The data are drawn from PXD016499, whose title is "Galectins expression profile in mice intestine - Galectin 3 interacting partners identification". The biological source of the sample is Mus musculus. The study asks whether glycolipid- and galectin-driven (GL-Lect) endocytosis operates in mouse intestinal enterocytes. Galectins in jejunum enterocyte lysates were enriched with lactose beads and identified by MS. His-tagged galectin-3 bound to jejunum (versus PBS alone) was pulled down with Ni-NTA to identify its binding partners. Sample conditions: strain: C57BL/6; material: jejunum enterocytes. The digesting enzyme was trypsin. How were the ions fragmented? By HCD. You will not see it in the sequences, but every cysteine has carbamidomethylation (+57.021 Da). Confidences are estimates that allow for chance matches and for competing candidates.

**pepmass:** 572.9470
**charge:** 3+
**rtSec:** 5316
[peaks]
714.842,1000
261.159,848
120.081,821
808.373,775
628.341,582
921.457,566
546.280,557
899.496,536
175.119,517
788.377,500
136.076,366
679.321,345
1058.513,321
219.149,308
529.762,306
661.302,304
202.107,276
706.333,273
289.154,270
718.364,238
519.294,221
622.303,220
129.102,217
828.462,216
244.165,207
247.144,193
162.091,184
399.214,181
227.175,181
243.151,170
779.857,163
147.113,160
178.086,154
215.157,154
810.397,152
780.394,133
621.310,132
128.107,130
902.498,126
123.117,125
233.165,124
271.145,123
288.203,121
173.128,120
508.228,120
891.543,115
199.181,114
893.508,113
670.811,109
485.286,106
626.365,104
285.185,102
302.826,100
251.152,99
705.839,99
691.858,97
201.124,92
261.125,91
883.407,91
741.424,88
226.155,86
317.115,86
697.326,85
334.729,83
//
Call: [+42.0106]-VFANGQHLFDFSHR (0.80); or anything else (0.20)
Explained peaks: {"y1+": 175.119, "y3+": 399.214, "y4+": 546.280, "y5+": 661.302, "y6+": 808.373, "y7+": 921.457, "y8+": 1058.513, "y8++": 529.762, "y10++": 622.303, "y11++": 679.321, "y12++": 714.842, "y13++": 788.377, "b2+": 289.154, "y11-NH3++": 670.811, "y12-H2O++": 705.839, "y12-NH3++": 706.333, "y13-NH3++": 779.857, "b2-H2O+": 271.145, "a2+": 261.159, "internal-HL": 251.152, "Imm-F": 120.081}